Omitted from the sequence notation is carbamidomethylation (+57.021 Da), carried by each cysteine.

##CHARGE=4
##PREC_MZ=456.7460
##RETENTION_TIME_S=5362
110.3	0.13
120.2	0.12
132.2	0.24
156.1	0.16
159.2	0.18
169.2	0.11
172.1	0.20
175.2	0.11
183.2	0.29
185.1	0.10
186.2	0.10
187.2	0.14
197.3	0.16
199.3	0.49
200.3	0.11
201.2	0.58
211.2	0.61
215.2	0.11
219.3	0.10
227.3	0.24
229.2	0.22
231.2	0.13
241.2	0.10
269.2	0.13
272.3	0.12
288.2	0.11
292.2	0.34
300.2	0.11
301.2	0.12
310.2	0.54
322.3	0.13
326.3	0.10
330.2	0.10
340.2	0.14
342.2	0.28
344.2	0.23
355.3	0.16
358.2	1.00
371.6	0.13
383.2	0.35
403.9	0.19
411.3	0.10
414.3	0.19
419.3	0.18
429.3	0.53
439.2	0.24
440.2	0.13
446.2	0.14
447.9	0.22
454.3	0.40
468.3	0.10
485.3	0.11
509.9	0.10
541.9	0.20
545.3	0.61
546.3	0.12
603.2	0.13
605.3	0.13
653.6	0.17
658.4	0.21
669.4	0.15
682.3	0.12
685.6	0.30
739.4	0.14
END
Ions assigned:
W immonium	159.2
y1	175.2
a2	199.3
b2	227.3
y2	322.3
b3	342.2
y3	419.3
y7++	485.3
b8++	509.9
y8++	541.9
y5	669.4
y10++	685.6
Best hit: LIDITWLYHHLPM(ox)R, very strong
Chemical formula: C86H130N22O20S
Share of listed intensity explained: 18%
Cleavages seen: 10 of 13
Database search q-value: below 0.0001
Measured neutral mass: 1822.955 Da

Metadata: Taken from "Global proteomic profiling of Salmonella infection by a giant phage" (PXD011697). Taxonomy: Salmonella phage SPN3US. The sample: material: cells; medium: M9CA medium with glucose. The proteins underwent trypsin digestion. Mass spectrometer used: Orbitrap Fusion Lumos. MS2 resolution: low (0.5 m/z tolerance).